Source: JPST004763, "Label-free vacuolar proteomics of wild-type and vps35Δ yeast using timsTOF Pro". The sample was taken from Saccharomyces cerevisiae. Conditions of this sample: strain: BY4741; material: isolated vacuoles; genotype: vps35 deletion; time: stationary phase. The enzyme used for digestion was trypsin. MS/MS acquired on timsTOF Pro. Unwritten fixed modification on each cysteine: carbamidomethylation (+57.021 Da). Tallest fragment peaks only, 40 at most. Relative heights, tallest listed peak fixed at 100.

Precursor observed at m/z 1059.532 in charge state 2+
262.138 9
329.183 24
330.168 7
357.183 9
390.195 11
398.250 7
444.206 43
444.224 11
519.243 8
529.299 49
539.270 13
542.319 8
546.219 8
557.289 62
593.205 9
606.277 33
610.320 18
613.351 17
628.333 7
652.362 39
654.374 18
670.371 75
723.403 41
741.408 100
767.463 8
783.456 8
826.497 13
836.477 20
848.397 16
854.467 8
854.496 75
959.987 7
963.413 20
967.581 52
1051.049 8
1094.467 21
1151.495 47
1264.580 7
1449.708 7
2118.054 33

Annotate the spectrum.
y2 = 262.138 | y3 = 390.195 | y4 = 519.243 | y5 = 606.277 | y7 = 848.397 | y8 = 963.413 | y9 = 1094.467 | y10 = 1151.495 | y11 = 1264.580 | b3 = 329.183 | b4 = 444.206 | b5 = 557.289 | b6 = 670.371 | b7 = 741.408 | b8 = 854.496 | b9 = 967.581 | b6-H2O = 652.362 | b7-H2O = 723.403 | b8-H2O = 836.477 | a5 = 529.299 | a8 = 826.497 | p = 2118.054

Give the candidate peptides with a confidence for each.
SLQDIIAILGMDELSEQDK (confidence 0.99)